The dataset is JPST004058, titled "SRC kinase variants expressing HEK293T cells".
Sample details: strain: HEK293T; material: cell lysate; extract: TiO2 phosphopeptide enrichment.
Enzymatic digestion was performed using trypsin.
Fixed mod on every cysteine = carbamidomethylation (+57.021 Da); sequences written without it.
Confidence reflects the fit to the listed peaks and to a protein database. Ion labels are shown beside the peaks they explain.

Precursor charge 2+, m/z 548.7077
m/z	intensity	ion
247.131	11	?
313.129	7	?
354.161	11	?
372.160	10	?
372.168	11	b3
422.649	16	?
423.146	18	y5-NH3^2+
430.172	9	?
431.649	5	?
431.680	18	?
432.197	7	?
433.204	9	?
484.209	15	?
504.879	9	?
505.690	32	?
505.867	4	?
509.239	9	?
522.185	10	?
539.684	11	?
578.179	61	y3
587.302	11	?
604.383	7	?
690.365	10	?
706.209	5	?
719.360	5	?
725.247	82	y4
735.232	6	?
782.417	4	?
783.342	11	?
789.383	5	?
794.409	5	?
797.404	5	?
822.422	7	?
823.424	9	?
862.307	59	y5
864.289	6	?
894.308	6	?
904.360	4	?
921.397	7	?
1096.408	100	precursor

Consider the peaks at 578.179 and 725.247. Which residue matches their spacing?
The difference is 147.068, which corresponds to phenylalanine (F), residue mass 147.068.

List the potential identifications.
SFHFY[Phospho]CR
Match confidence: 0.99

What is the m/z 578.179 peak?
Identity of m/z 578.179: y3 - the last 3 residues (YCR), charge 1+.